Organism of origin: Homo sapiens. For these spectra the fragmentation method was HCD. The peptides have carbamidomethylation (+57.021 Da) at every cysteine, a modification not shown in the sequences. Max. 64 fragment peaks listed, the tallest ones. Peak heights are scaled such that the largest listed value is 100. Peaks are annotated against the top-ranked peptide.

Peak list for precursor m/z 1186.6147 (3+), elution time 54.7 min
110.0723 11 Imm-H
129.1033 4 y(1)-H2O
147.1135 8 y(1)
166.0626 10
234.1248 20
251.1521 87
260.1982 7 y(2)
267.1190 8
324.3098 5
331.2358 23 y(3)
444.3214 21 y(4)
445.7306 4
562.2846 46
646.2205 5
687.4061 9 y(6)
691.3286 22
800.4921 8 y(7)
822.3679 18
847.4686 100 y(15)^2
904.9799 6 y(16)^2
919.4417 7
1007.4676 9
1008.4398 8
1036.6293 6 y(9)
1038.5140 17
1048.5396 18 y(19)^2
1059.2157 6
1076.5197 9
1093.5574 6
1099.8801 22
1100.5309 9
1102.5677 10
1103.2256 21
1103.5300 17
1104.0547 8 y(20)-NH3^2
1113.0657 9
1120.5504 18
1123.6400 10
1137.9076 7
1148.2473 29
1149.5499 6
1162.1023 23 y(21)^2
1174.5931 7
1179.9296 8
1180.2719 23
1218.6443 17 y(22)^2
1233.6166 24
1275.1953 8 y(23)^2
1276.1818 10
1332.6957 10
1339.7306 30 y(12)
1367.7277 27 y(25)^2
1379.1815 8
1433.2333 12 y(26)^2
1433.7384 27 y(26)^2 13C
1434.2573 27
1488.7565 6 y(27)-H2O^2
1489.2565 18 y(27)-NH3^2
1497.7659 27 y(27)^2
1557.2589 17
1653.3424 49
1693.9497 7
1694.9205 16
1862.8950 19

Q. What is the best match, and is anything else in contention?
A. GKLHKEMGQLIVQSAEDPEKSESHVIQDIALK (confidence 90%)

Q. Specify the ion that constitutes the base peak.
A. m/z 847.4686 is identified as y(15)^2, representing the last 15 residues (PEKSESHVIQDIALK), charge 2+.

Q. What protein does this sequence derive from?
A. DENN domain-containing protein 10 (DENND10, Q8TCE6), residues 273 to 304.

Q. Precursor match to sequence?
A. A theoretical m/z of 1186.6259 puts the error at -9.5 ppm.

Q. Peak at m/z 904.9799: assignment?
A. For m/z 904.9799, the assignment is y(16)^2: the last 16 residues (DPEKSESHVIQDIALK), charge 2+.